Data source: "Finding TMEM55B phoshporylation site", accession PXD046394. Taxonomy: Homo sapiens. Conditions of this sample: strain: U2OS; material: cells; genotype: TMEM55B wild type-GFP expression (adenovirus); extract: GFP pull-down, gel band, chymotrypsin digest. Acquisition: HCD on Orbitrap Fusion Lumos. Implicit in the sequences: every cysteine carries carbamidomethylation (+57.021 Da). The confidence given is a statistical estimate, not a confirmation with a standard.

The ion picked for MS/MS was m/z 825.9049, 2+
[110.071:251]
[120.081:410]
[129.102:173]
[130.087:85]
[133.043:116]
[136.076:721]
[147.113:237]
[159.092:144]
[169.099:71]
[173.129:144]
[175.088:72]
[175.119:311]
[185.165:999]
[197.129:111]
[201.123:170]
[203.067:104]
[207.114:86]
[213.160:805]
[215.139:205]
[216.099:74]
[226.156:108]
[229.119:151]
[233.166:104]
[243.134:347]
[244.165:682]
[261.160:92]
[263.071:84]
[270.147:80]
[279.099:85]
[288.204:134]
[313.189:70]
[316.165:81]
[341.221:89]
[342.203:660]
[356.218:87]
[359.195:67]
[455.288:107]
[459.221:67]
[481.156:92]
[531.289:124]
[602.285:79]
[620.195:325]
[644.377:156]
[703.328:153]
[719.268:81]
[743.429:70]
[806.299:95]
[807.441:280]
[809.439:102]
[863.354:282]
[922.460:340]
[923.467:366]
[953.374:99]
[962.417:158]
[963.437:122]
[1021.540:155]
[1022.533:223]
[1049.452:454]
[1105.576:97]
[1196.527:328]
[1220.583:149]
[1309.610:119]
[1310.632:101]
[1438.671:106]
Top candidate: VIELFSVCTNEDPK (confidence 0.99)
Modified residues: only the fixed ones
Chemical formula: C72H115N17O25S
Monoisotopic mass: 1649.7971 Da
Intensity explained: 54%
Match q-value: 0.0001
Neutral mass: 1649.795 Da
Matched peaks:
120.081,imm(F)
129.102,y1-H2O
130.087,y1-NH3
133.043,imm(C(cam))
147.113,y1
185.165,a2
213.160,b2
215.139,internal IE-CO
216.099,internal TN
226.156,y2-H2O
233.166,internal LF-CO
243.134,internal IE
244.165,y2
261.160,internal LF
342.203,b3
356.218,internal IEL
359.195,y3
455.288,b4
602.285,y5
703.328,y6
863.354,y7
962.417,y8
1049.452,y9
1196.527,y10
1309.610,y11
1438.671,y12
Apparently also in the isolation window: SDYDM[+15.9949]VDYLNELR/2 at m/z 824.86, with y1 175.119, b2 203.067, y2 288.204, b4 481.156, y4 531.289, y5 644.377, y6 807.441, y7 922.460